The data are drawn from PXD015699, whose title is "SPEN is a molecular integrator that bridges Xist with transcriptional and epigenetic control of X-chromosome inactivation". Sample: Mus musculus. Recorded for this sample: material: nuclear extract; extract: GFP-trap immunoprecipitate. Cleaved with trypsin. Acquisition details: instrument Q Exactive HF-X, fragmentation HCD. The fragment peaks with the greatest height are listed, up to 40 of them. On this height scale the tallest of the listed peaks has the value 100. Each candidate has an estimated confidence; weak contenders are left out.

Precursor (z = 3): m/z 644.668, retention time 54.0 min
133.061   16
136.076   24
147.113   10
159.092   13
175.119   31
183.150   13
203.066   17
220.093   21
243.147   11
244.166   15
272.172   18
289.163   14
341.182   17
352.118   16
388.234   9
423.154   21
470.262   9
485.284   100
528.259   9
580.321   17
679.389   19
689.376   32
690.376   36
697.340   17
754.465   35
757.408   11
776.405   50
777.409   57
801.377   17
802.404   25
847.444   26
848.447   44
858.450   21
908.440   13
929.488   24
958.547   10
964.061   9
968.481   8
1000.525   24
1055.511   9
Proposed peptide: EFKGDEILAATMRPPEK
Confidence in the match: high
Other candidates: -
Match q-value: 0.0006
From protein: RING-type E3 ubiquitin-protein ligase PPIL2 (Ppil2, Q9D787)
Residues: 214-230
Species: Mus musculus
Observed mass: 1930.982 Da
Residues the ladder does not order: E1-L8, M12-R13, P14-E16
Explained peaks:
ion	m/z
y9	1000.525
y8	929.488
y7	858.450
b7-H2O	801.377
y6	757.408
y1	147.113
y4	470.262